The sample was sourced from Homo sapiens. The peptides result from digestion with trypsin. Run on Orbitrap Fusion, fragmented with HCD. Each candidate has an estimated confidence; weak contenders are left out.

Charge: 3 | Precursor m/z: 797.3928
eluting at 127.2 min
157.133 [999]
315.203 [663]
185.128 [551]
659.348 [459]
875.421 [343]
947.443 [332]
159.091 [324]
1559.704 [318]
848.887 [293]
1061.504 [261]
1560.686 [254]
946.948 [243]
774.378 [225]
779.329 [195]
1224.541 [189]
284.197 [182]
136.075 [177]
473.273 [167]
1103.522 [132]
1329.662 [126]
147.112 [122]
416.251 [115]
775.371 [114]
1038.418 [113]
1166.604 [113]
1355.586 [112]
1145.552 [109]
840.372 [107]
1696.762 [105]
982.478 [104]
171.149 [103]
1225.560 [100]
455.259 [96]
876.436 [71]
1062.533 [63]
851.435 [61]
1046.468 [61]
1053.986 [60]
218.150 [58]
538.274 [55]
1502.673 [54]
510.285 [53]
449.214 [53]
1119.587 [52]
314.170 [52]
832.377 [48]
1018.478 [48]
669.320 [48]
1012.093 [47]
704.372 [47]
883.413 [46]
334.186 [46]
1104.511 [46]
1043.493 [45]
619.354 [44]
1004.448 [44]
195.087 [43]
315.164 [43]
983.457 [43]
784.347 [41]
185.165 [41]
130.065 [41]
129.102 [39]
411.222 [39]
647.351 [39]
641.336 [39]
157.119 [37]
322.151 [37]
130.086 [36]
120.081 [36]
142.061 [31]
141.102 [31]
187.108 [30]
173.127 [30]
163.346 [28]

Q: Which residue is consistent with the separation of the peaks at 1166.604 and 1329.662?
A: The residue mass of tyrosine (Y) is 163.063, which matches the gap of 163.058.

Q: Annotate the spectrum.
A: y1 = 147.11 | y2 = 218.15 | y3 = 315.20 | y4 = 416.25 | y5 = 473.27 | y6 = 659.35 | y7 = 774.38 | y8 = 875.42 | y9 = 1061.50 | y11 = 1355.59 | y12 = 1502.67 | y13 = 1559.70 | y14 = 1696.76 | y14^2 = 848.89 | y16^2 = 946.95 | y17^2 = 1004.45 | y18^2 = 1053.99 | y19^2 = 1103.52 | b2 = 185.13 | b3 = 284.20 | b11 = 1166.60 | b12 = 1329.66 | y1-H2O = 129.10 | y1-NH3 = 130.09 | y5-H2O = 455.26 | y6-H2O = 641.34 | y9-H2O = 1043.49 | y14-NH3^2 = 840.37 | a2 = 157.13 | HG internal = 195.09 | VVD internal = 314.17 | PVH internal = 334.19 | VVDP internal = 411.22 | DPVH internal = 449.21 | PVHGF internal = 538.27 | PVHGFM internal = 669.32 | imm F = 120.08 | imm Y = 136.08 | imm W = 159.09 | y16^2 isotope = 947.44

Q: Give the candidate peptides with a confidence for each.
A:
* AIVVDPVHGFMYWTDWGTPAK, 0.99

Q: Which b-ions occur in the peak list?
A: b2, b3, b11 and b12.

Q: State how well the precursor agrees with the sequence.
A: m/z (calc) = 797.3928; error = 0.0 ppm.